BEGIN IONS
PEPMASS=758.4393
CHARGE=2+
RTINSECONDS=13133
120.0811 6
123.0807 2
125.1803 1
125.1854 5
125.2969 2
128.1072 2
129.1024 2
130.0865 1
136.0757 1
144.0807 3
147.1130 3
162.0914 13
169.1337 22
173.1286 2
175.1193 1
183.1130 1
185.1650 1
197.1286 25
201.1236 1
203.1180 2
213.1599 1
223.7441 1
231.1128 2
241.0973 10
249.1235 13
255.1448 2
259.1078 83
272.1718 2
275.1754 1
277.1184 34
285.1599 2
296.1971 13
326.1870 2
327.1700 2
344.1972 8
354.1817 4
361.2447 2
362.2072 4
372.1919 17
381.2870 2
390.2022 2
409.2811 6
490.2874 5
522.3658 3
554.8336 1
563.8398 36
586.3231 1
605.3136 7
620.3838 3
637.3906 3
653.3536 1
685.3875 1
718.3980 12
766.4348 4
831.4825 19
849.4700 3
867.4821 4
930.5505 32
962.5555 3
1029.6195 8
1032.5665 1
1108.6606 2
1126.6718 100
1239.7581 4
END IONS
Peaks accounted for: [(147.1130, "y1 +K"), (361.2447, "y3 +TL"), (490.2874, "y4 +E"), (605.3136, "y5 +D"), (718.3980, "y6 +L"), (831.4825, "y7 +L"), (930.5505, "y8 +V"), (1029.6195, "y9 +V"), (1126.6718, "y10 +P"), (563.8398, "y10²⁺"), (1239.7581, "y11 +I"), (620.3838, "y11²⁺"), (277.1184, "b2 +[Acetyl]-FS"), (390.2022, "b3 +I"), (586.3231, "b5 +PV"), (685.3875, "b6 +V"), (129.1024, "y1-H2O"), (130.0865, "y1-NH3"), (1108.6606, "y10-H2O"), (554.8336, "y10-H2O²⁺"), (259.1078, "b2-H2O"), (372.1919, "b3-H2O"), (162.0914, "a1"), (249.1235, "a2"), (362.2072, "a3"), (169.1337, "internal PV-CO"), (173.1286, "internal SI-CO"), (183.1130, "internal SI-H2O"), (185.1650, "internal VL-CO"), (197.1286, "internal PV"), (201.1236, "internal SI"), (213.1599, "internal VL"), (296.1971, "internal PVV"), (409.2811, "internal IPVV"), (522.3658, "internal PVVLL"), (637.3906, "internal PVVLLD"), (120.0811, "F immonium")]
Peptide matches:
1) [Acetyl]-FSIPVVLLDETLK: 0.80

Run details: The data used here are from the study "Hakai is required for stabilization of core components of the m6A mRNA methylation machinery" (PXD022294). Organism: Drosophila melanogaster. Recorded for this sample: strain: S2R+; material: cells; genotype: control knockdown (lacZ dsRNA). enzyme=trypsin. Fragment spectra were generated by HCD and measured on Q Exactive Plus.